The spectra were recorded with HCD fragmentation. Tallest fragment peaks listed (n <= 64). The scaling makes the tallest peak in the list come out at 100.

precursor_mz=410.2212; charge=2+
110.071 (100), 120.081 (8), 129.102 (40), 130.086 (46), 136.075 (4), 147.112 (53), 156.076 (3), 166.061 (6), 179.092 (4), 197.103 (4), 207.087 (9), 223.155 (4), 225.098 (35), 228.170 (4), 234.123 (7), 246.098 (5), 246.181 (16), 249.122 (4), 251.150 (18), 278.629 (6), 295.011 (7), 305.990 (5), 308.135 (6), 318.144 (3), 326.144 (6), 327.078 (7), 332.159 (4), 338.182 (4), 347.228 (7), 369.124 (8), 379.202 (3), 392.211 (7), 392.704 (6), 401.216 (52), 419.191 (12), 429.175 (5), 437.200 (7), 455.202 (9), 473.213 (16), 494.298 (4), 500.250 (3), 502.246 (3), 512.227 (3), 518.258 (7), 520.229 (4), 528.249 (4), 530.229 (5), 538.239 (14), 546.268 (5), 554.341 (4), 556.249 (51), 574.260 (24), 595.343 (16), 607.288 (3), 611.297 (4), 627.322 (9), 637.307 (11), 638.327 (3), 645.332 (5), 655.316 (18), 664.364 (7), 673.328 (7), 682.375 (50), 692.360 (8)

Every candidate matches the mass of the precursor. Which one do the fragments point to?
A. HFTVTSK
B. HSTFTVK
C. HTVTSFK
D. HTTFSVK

B, sequence HSTFTVK. Series b and y, matched ions: 3 for A, 11 for B, 4 for C and 5 for D.

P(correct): 99%
Fragment matches: 147.112 (y1), 246.181 (y2), 347.228 (y3), 494.298 (y4), 595.343 (y5), 682.375 (y6), 225.098 (b2), 326.144 (b3), 473.213 (b4), 574.260 (b5), 673.328 (b6), 129.102 (y1-H2O), 130.086 (y1-NH3), 228.170 (y2-H2O), 664.364 (y6-H2O), 207.087 (b2-H2O), 308.135 (b3-H2O), 455.202 (b4-H2O), 556.249 (b5-H2O), 278.629 (b5-H2O^2+), 655.316 (b6-H2O), 197.103 (a2), 546.268 (a5), 645.332 (a6), 401.216 (precursor-H2O^2+), 249.122 (internal TF), 437.200 (internal STFT), 110.071 (imm(H)), 120.081 (imm(F))